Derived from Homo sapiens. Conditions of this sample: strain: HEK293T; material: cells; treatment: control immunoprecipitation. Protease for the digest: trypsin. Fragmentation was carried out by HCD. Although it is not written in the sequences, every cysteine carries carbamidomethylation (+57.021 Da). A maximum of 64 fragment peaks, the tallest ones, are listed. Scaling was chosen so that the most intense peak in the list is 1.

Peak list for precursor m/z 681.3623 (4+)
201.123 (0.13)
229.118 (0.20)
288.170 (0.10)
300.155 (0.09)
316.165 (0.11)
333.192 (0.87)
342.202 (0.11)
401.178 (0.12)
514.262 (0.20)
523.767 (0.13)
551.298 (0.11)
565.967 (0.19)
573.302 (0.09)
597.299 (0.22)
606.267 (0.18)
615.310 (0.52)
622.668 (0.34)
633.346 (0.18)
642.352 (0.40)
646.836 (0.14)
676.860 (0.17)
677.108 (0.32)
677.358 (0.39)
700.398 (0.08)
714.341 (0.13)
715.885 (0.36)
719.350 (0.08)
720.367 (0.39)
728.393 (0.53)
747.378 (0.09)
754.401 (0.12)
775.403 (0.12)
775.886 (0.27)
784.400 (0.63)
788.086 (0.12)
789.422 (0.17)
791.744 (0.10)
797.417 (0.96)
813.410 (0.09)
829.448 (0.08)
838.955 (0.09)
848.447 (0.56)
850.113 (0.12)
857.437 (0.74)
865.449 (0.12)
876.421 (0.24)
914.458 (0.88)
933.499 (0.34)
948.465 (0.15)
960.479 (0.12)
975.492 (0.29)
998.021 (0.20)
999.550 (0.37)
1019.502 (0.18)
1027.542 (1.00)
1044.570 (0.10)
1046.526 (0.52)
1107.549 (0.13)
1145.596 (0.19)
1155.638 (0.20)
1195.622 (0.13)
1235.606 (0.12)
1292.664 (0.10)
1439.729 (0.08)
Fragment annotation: int VE-CO at 201.123; int VE at 229.118; int LEG at 300.155; y2-NH3 at 316.165; y2 at 333.192; b3 at 401.178; b4 at 514.262; y8++ at 523.767; int KQFF at 551.298; y13+++ at 565.967; y9++ at 573.302; b5-H2O at 597.299; b5 at 615.310; y15+++ at 622.668; b11-H2O++ at 633.346; b11++ at 642.352; y10++ at 646.836; precursor-H2O++++ at 676.860; precursor-NH3++++ at 677.108; precursor-NH3++++ isotope at 677.358; a6 at 700.398; b12++ at 715.885; y11++ at 720.367; b6 at 728.393; y5 at 747.378; b19+++ at 754.401; y12-NH3++ at 775.886; y12++ at 784.400; b13++ at 789.422; b20+++ at 797.417; b14++ at 838.955; y13++ at 848.447; b7 at 857.437; y6 at 876.421; b8 at 914.458; y15++ at 933.499; y7 at 975.492; y16++ at 998.021; a9 at 999.550; b9 at 1027.542; y8 at 1046.526; y9 at 1145.596; b10 at 1155.638; b20++ at 1195.622; y10 at 1292.664; y11 at 1439.729
Interpretation: RDELTLEGIKQFFVAVEREEWK
How sure: 0.99
Close rivals: n/a
PTMs: none; Formula: C124H192N32O37; Theoretical neutral mass: 2721.4126 Da; Explained intensity: 87%; Bonds covered: 17 of 21; Source protein: Eukaryotic initiation factor 4A-III (EIF4A3, P38919); Observed mass: 2721.420 Da; Residues whose order the peaks leave open: R1-E3, R18-E19, W21-K22